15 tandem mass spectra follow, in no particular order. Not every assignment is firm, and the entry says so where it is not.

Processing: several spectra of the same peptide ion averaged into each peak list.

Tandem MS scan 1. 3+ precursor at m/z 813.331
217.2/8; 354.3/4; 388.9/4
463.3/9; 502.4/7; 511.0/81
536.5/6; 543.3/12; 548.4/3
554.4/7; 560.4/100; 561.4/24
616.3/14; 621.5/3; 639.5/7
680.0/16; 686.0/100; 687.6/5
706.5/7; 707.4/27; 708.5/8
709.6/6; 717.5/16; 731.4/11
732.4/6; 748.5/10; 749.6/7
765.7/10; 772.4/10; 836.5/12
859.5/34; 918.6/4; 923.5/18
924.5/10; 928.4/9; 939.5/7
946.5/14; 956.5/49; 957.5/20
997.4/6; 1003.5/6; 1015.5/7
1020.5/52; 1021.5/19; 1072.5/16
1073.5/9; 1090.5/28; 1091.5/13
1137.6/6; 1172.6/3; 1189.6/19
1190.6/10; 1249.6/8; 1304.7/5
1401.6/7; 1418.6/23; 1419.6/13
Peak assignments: 463.3 -> y(4) | 560.4 -> y(5) +P | 707.4 -> y(6) +M[+15.9949] | 354.3 -> y(6)^2 | 836.5 -> y(7) +E | 923.5 -> y(8) +S | 1020.5 -> y(9) +P | 511.0 -> y(9)^2 | 1249.6 -> y(11) +ND | 616.3 -> b(5) | 731.4 -> b(6) +D | 859.5 -> b(7) +Q | 946.5 -> b(8) +S | 1090.5 -> b(10) +SG | 1189.6 -> b(11) +V | 1418.6 -> b(13) +ND | 543.3 -> y(5)-17 | 1003.5 -> y(9)-17 | 928.4 -> b(8)-18 | 1015.5 -> b(9)-18 | 1072.5 -> b(10)-18 | 1172.6 -> b(11)-17 | 1401.6 -> b(13)-17 | 217.2 -> a(2) | 561.4 -> y(5)+i | 708.5 -> y(6)+i | 732.4 -> b(6)+i | 924.5 -> y(8)+i | 1021.5 -> y(9)+i | 1091.5 -> b(10)+i | 1190.6 -> b(11)+i | 1419.6 -> b(13)+i
Top candidate: DESFHDQSSGVNDPSEM[+15.9949]PSNSR
P(correct): 99%

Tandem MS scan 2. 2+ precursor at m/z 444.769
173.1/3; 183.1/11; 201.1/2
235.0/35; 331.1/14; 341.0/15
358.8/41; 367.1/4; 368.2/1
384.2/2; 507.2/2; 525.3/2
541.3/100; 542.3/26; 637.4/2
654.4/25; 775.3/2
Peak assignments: 331.1 -> y(3) +GVR | 541.3 -> y(5) +PL | 654.4 -> y(6) +L | 235.0 -> b(2) +AY | 542.3 -> y(5)+i
Top candidate: AYLPLGVR
P(correct): 90%

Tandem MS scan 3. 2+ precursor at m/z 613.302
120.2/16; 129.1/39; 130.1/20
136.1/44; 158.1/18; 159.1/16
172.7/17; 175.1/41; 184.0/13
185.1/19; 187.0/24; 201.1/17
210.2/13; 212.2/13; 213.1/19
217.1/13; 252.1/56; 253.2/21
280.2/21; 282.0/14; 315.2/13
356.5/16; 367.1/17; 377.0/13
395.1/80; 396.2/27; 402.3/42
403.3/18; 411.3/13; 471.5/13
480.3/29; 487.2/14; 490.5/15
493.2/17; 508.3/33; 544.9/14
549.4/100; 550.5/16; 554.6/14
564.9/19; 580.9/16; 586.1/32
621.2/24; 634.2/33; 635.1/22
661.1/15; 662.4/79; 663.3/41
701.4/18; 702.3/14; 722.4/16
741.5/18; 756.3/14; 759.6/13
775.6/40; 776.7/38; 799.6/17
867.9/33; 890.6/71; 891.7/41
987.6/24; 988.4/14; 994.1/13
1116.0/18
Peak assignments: 175.1 -> y(1) +R | 402.3 -> y(3) +NL | 549.4 -> y(4) +F | 662.4 -> y(5) +L | 775.6 -> y(6) +L | 890.6 -> y(7) +D | 987.6 -> y(8) +P | 158.1 -> y(1)-17 | 120.2 -> Imm-F | 550.5 -> y(4)+i | 663.3 -> y(5)+i | 891.7 -> y(7)+i
Top candidate: AS[+79.9663]PDLLFNLR
P(correct): 99%

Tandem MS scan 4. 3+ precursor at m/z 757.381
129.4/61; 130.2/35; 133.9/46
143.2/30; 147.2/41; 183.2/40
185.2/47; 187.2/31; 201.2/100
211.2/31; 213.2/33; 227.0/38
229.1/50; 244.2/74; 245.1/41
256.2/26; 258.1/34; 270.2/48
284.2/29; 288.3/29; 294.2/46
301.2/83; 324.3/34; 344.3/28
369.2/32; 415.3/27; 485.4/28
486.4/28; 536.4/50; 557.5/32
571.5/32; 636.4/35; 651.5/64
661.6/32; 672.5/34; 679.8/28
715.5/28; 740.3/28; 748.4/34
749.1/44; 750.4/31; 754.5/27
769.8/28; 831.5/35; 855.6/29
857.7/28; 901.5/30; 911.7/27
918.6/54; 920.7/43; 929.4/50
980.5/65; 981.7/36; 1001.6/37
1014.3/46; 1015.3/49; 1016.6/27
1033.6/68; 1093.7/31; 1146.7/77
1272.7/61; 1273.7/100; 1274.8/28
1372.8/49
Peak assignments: 147.2 -> y(1) +K | 294.2 -> y(2) +F | 536.4 -> y(4) +EI | 651.5 -> y(5) +N[+0.9840] | 750.4 -> y(6) +V | 980.5 -> y(8) +TE | 1093.7 -> y(9) +I | 679.8 -> y(11)^2 +HQ | 929.4 -> y(15)^2 | 1014.3 -> y(17)^2 +GI | 244.2 -> b(2) +DQ | 301.2 -> b(3) +G | 284.2 -> b(3)-17
Top candidate: DQGIQEIQHQITEVN[+0.9840]EIFK
P(correct): 99%

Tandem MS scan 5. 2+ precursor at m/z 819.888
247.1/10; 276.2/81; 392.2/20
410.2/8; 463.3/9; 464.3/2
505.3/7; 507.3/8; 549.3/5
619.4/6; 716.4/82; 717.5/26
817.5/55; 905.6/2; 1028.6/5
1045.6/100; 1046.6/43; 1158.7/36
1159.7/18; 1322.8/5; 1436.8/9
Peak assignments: 276.2 -> y(2) +TR | 619.4 -> y(5) +DID | 716.4 -> y(6) +P | 817.5 -> y(7) +T | 1045.6 -> y(9) +DL | 1158.7 -> y(10) +I | 1436.8 -> y(12) +DY | 1028.6 -> y(9)-17 | 463.3 -> b(4)-18 | 905.6 -> b(8)-18 | 464.3 -> b(4)-18+i | 717.5 -> y(6)+i | 1046.6 -> y(9)+i | 1159.7 -> y(10)+i
Top candidate: AMDYIDLTPDIDTR
P(correct): 99%

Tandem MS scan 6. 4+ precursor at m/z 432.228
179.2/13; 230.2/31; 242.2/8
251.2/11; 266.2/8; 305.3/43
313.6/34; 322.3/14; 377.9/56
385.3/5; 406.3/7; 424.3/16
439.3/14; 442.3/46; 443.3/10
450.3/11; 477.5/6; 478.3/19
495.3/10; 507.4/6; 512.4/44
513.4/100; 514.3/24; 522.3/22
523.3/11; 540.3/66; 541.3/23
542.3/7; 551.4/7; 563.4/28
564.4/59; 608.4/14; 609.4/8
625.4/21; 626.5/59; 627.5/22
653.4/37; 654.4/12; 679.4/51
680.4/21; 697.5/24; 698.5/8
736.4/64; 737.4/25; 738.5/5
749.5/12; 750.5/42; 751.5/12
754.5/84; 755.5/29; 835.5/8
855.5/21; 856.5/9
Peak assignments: 305.3 -> y(3) +GTK | 442.3 -> y(4) +H | 513.4 -> y(5) +A | 626.5 -> y(6) +L | 697.5 -> y(7) +A | 754.5 -> y(8) +G | 377.9 -> y(8)^2 | 855.5 -> y(9) +T | 424.3 -> y(4)-18 | 495.3 -> y(5)-18 | 608.4 -> y(6)-18 | 540.3 -> b(5)-18 | 653.4 -> y(13)^2 or b(6)-18 | 443.3 -> y(4)+i | 514.3 -> y(5)+i | 541.3 -> b(5)-18+i | 627.5 -> y(6)+i | 698.5 -> y(7)+i | 755.5 -> y(8)+i | 856.5 -> y(9)+i
Top candidate: EGFSHITVTGALAHGTK
P(correct): 99%

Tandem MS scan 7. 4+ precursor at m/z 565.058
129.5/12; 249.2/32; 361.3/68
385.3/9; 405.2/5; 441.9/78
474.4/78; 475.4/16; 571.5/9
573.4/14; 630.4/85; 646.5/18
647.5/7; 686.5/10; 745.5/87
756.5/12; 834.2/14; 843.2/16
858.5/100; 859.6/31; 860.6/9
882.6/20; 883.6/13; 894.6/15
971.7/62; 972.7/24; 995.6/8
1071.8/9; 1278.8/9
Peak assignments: 361.3 -> y(3) +GER | 474.4 -> y(4) +I | 573.4 -> y(5) +V | 630.4 -> y(6) +G | 745.5 -> y(7) +D | 858.5 -> y(8) +I | 971.7 -> y(9) +I | 1278.8 -> y(12) +AHV | 405.2 -> b(3) +EFQ | 249.2 -> a(2) | 834.2 -> b(16)-18^2 or y(16)-18^2 | 843.2 -> y(16)^2 or b(16)^2 | 475.4 -> y(4)+i | 859.6 -> y(8)+i | 972.7 -> y(9)+i
Top candidate: EFQPAGVHIAHVIIDGVIGER
P(correct): 99%

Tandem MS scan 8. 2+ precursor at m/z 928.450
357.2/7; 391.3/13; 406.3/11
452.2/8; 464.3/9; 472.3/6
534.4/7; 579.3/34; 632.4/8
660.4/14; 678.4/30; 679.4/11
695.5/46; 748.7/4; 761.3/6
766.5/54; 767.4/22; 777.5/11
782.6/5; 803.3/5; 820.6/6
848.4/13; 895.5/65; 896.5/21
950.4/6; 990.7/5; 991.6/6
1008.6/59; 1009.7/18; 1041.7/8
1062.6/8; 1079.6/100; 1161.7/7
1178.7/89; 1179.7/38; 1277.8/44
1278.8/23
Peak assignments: 695.5 -> y(6) | 766.5 -> y(7) +A | 895.5 -> y(8) +E | 1008.6 -> y(9) +I | 1079.6 -> y(10) +A | 1178.7 -> y(11) +V | 1277.8 -> y(12) +V | 579.3 -> b(6) | 678.4 -> b(7) +V | 777.5 -> b(8) +V | 848.4 -> b(9) +A | 990.7 -> y(9)-18 | 991.6 -> y(9)-17 | 660.4 -> b(7)-18 | 820.6 -> a(9) | 679.4 -> b(7)+i | 767.4 -> y(7)+i | 896.5 -> y(8)+i | 1009.7 -> y(9)+i | 1179.7 -> y(11)+i | 1278.8 -> y(12)+i
Top candidate: DGDAGYVVAIEAPTHGQR
P(correct): 90%

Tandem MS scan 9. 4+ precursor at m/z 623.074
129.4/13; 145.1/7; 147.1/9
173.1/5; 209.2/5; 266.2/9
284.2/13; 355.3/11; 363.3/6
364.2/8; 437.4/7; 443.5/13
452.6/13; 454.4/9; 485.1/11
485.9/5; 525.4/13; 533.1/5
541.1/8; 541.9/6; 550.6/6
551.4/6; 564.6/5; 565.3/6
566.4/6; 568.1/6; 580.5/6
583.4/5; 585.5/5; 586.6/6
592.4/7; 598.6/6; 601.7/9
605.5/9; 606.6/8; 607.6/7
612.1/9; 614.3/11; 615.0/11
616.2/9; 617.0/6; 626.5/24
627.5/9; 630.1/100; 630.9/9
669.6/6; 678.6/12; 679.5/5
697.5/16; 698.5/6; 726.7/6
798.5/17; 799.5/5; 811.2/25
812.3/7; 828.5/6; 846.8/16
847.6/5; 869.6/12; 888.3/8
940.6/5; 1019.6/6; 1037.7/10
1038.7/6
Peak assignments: 147.1 -> y(1) +K | 284.2 -> y(2) +H | 355.3 -> y(3) +A | 454.4 -> y(4) +V | 525.4 -> y(5) +A | 626.5 -> y(6) +T | 697.5 -> y(7) +A | 798.5 -> y(8) +T | 869.6 -> y(9) +A | 940.6 -> y(10) +A | 1037.7 -> y(11) +P | 630.1 -> b(13)^2 | 678.6 -> b(14)^2 +P | 811.2 -> b(17)^2 +PPA | 846.8 -> b(18)^2 +A | 266.2 -> y(2)-18 | 1019.6 -> y(11)-18 | 627.5 -> y(6)+i | 698.5 -> y(7)+i | 799.5 -> y(8)+i | 1038.7 -> y(11)+i
Top candidate: ASSEDRKPVGSGSPPPAATATAVAHK
P(correct): 99%

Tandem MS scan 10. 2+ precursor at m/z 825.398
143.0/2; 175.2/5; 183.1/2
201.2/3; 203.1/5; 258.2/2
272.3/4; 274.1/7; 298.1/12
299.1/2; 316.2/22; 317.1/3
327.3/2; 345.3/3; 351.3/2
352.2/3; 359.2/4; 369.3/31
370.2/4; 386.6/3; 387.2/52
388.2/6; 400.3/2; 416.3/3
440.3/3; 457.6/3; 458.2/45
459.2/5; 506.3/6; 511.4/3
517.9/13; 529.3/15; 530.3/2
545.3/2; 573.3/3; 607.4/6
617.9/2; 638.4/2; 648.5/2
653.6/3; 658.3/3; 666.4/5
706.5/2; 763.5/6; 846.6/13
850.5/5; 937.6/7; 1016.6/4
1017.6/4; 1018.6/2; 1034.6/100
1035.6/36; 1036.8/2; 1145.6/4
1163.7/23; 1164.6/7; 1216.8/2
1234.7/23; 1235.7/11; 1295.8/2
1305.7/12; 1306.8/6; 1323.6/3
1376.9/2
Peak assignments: 175.2 -> y(1) +R | 272.3 -> y(2) +P | 369.3 -> y(3) +P | 506.3 -> y(4) +H | 607.4 -> y(5) +T | 706.5 -> y(6) +V | 763.5 -> y(7) +G | 850.5 -> y(8) +S | 937.6 -> y(9) +S | 1034.6 -> y(10) +P | 517.9 -> y(10)^2 | 1163.7 -> y(11) +E | 1234.7 -> y(12) +A | 1305.7 -> y(13) +A | 653.6 -> y(13)^2 | 274.1 -> b(3) +ASD | 345.3 -> b(4) +A | 416.3 -> b(5) +A | 351.3 -> y(3)-18 | 352.2 -> y(3)-17 | 1016.6 -> y(10)-18 | 1017.6 -> y(10)-17 | 1145.6 -> y(11)-18 | 327.3 -> b(4)-18 | 370.2 -> y(3)+i | 1018.6 -> y(10)-17+i | 1035.6 -> y(10)+i | 1164.6 -> y(11)+i | 1235.7 -> y(12)+i | 1306.8 -> y(13)+i
Top candidate: ASDAAAEPSSGVTHPPR
P(correct): 99%

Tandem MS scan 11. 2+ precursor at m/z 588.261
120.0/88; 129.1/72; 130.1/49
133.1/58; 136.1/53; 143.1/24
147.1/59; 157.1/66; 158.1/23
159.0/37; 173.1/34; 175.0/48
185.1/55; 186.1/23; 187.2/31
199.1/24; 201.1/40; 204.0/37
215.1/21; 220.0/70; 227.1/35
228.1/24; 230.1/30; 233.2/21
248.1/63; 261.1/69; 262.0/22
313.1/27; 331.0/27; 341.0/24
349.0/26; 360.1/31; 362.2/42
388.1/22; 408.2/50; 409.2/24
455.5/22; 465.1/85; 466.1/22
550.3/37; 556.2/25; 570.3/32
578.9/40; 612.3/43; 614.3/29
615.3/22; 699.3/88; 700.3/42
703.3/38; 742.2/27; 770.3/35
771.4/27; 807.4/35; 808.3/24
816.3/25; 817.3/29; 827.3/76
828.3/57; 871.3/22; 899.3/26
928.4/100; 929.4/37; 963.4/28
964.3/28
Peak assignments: 147.1 -> y(1) +K | 204.0 -> y(2) +G | 261.1 -> y(3) +G | 408.2 -> y(4) +F | 465.1 -> y(5) +G | 612.3 -> y(6) +F | 699.3 -> y(7) +S | 770.3 -> y(8) +A | 827.3 -> y(9) +G | 928.4 -> y(10) +T | 248.1 -> b(2) +C[+57.0215]S | 349.0 -> b(3) +T | 230.1 -> b(2)-18 | 331.0 -> b(3)-18 | 388.1 -> b(4)-18 | 133.1 -> a(1) | 220.0 -> a(2) | 120.0 -> Imm-F | 466.1 -> y(5)+i | 700.3 -> y(7)+i | 929.4 -> y(10)+i
Top candidate: C[+57.0215]STGASFGFGGK
P(correct): 99%

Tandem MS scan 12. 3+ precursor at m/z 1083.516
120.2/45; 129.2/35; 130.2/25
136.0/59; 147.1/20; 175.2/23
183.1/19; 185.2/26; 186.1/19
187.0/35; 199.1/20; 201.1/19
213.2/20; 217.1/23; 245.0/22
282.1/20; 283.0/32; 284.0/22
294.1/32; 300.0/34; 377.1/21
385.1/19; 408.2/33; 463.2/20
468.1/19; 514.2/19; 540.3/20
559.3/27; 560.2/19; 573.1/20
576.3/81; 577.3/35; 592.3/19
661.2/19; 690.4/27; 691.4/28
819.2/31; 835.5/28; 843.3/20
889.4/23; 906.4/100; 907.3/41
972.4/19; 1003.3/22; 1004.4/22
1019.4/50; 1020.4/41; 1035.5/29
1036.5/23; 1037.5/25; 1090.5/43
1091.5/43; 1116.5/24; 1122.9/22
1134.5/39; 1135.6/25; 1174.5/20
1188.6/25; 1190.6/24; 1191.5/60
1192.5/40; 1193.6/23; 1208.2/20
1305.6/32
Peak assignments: 147.1 -> y(1) +K | 294.1 -> y(2) +F | 408.2 -> y(3) +N | 576.3 -> y(5) +PA | 691.4 -> y(6) +N[+0.9840] | 1020.4 -> y(9) +ISE | 1091.5 -> y(10) +A | 1192.5 -> y(11) +T | 1305.6 -> y(12) +I | 187.0 -> b(2) +EG | 300.0 -> b(3) +L | 463.2 -> b(4) +Y | 1035.5 -> b(10) | 1134.5 -> b(11) +V | 972.4 -> b(18)^2 | 889.4 -> y(8)-18 | 1174.5 -> y(11)-18 | 1190.6 -> y(22)-18^2 | 282.1 -> b(3)-18 | 592.3 -> b(5)-18 | 1116.5 -> b(11)-18 | 120.2 -> Imm-F | 136.0 -> Imm-Y | 577.3 -> y(5)+i | 1036.5 -> b(10)+i | 1135.6 -> b(11)+i | 1193.6 -> y(11)+i
Top candidate: EGLYFSGPALVFEGEESMITAISEN[+0.9840]PANFK
P(correct): 85%
Lower-ranked matches: EGLYFSGPALVFEGEESMITAISENPAN[+0.9840]FK (10%)
The fragments leave the site open.

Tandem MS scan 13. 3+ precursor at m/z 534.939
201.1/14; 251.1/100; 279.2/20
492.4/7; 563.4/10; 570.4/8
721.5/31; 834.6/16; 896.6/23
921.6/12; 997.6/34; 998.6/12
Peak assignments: 896.6 -> y(8) | 997.6 -> y(9) +T | 279.2 -> b(2) +DY | 251.1 -> a(2) | 998.6 -> y(9)+i
Top candidate: DYIDVTDLVDAHVK
P(correct): 60%
Lower-ranked matches: other (40%)

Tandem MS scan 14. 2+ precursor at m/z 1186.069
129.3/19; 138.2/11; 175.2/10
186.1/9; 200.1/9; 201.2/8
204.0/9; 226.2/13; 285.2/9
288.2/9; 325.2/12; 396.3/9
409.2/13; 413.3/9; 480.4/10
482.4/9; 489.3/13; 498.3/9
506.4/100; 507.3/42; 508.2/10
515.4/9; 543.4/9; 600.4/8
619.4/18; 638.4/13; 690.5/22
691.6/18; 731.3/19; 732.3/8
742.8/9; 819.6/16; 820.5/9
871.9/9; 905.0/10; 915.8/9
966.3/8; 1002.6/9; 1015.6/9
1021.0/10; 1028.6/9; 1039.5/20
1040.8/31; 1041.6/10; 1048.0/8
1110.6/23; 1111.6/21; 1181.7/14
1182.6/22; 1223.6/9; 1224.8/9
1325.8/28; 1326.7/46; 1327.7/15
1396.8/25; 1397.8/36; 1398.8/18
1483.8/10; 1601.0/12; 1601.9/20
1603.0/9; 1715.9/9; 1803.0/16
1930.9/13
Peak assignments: 175.2 -> y(1) +R | 409.2 -> y(3) +SF | 506.4 -> y(4) +P | 619.4 -> y(5) +L | 690.5 -> y(6) +A | 819.6 -> y(7) +E | 1039.5 -> y(9) +GY | 1110.6 -> y(10) +A | 1181.7 -> y(11) +A | 1325.8 -> y(13) +GS | 1396.8 -> y(14) +A | 1601.0 -> y(16) +GF | 1715.9 -> y(17) +N[+0.9840] | 1803.0 -> y(18) +S | 1930.9 -> y(20) +GA | 966.3 -> y(20)^2 | 200.1 -> b(3) +AAG | 498.3 -> b(7) | 489.3 -> y(4)-17 | 480.4 -> b(7)-18 | 638.4 -> b(9)-18 | 1028.6 -> b(13)-18 | 285.2 -> a(4) | 413.3 -> a(6) | 507.3 -> y(4)+i | 820.5 -> y(7)+i
Top candidate: AAGLGAGASN[+0.9840]GFAGSAAGYEALPSFR
P(correct): 99%

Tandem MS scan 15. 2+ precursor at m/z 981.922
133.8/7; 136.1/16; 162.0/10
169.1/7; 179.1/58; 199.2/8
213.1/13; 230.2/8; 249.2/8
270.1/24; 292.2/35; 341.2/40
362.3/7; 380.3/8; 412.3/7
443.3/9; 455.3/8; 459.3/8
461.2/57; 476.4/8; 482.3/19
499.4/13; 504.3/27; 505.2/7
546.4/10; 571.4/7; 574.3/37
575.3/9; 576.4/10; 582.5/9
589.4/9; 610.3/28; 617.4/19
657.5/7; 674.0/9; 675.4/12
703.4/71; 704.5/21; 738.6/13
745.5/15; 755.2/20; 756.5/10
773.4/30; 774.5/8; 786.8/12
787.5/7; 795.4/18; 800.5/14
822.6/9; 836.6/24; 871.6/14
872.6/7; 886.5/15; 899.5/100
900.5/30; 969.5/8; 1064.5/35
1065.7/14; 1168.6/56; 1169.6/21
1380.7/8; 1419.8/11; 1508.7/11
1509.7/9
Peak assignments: 179.1 -> y(1) +C[+57.0215] | 292.2 -> y(2) +I | 455.3 -> y(3) +Y | 795.4 -> y(6) +PDQ | 1064.5 -> y(9) +PGD | 461.2 -> b(3) +C[+57.0215]YH | 574.3 -> b(4) +I | 703.4 -> b(5) +E | 800.5 -> b(6) +P | 899.5 -> b(7) +V | 1168.6 -> b(10) +PGD | 1380.7 -> b(12) +PD | 1508.7 -> b(13) +Q | 836.6 -> b(14)^2 +Y | 443.3 -> b(3)-18 | 546.4 -> a(4) | 675.4 -> a(5) | 871.6 -> a(7) | 136.1 -> Imm-Y | 575.3 -> b(4)+i | 704.5 -> b(5)+i | 900.5 -> b(7)+i | 1065.7 -> y(9)+i | 1169.6 -> b(10)+i | 1509.7 -> b(13)+i
Top candidate: C[+57.0215]YHIEPVPGDPDQYIC[+57.0215]
P(correct): 99%

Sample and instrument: The sample was taken from Zea mays. Dissociation method: HCD. The fragment scans are low resolution (about ±0.5 m/z).